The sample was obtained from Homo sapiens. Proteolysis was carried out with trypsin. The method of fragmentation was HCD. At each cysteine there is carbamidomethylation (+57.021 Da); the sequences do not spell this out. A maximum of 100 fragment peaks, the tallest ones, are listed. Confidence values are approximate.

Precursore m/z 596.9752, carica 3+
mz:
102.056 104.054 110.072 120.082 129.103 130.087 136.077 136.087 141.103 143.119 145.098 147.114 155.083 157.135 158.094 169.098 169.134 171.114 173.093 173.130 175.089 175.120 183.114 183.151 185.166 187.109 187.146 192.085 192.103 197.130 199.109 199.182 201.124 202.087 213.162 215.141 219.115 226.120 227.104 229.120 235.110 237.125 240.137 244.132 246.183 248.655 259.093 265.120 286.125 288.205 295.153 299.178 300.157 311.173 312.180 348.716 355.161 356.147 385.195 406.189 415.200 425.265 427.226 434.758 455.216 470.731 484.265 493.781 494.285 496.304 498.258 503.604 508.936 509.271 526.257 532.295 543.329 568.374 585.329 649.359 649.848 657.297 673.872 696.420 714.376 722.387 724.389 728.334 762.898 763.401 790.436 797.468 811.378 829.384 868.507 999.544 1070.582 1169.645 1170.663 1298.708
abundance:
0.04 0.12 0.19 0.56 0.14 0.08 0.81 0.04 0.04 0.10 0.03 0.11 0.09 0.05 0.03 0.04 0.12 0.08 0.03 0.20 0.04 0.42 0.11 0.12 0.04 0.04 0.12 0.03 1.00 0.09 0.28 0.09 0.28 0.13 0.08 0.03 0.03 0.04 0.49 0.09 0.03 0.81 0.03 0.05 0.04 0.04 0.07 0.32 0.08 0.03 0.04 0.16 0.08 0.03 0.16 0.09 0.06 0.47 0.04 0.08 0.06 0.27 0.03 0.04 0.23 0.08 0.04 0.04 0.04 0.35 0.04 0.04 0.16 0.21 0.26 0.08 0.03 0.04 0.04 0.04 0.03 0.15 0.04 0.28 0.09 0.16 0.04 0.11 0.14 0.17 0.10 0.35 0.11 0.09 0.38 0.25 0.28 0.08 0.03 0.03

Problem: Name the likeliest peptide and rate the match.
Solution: YTPEQ[Deamidated]VAMATVTALHR
Estimated confidence: confident, 99%
Other candidates: none

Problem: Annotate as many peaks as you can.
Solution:
175.120,y1
312.180,y2
425.265,y3
496.304,y4
248.655,y4^2
299.178,y5^2
696.420,y6
348.716,y6^2
797.468,y7
868.507,y8
434.758,y8^2
999.544,y9
1070.582,y10
1169.645,y11
585.329,y11^2
1298.708,y12
649.848,y12^2
714.376,y13^2
762.898,y14^2
508.936,y14^3
265.120,b2
158.094,y1-17
295.153,y2-17
240.137,y4-17^2
237.125,a2
143.119,internal-VA-28
145.098,internal-AT-28
155.083,internal-AT-18
171.114,internal-VA
173.093,internal-AT
173.130,internal-TV-28
183.114,internal-TV-18
199.109,internal-TP
201.124,internal-TV
227.104,internal-PE
229.120,internal-Q[Deamidated]V
259.093,internal-EQ[Deamidated]
300.157,internal-Q[Deamidated]VA
356.147,internal-PEQ[Deamidated]
455.216,internal-PEQ[Deamidated]V
526.257,internal-PEQ[Deamidated]VA
657.297,internal-PEQ[Deamidated]VAM
102.056,immonium E
104.054,immonium M
110.072,immonium H
136.077,immonium Y
509.271,y14^3 13C
763.401,y14^2 13C